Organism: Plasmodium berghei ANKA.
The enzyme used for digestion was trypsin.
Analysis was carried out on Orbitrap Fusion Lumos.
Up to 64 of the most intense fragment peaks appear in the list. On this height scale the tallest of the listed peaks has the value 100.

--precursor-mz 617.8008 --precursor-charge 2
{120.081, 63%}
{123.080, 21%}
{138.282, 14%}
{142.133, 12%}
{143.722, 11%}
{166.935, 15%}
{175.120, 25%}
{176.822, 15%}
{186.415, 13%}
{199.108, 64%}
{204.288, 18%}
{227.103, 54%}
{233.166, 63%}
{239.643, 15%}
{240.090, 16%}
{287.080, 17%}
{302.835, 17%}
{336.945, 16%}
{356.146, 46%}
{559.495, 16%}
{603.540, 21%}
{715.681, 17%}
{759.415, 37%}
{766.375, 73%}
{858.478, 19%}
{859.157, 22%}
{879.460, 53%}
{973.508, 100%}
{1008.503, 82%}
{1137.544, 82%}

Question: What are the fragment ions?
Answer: [(120.081, "imm F"), (175.120, "y1"), (199.108, "a2"), (227.103, "b2"), (356.146, "b3"), (766.375, "y6"), (879.460, "y7"), (1008.503, "y8"), (1137.544, "y9")]

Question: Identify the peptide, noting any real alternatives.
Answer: PEEISEDFIR - secure, 99%

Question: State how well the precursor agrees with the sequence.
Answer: The error is -0.6 ppm relative to the theoretical m/z of 617.8011.

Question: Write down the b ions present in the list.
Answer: b2 and b3.

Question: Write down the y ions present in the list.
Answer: y1, y6, y7, y8 and y9.

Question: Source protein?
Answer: Dynein beta chain, putative (PBANKA_1329200, A0A509ANT6), residues 2 to 11.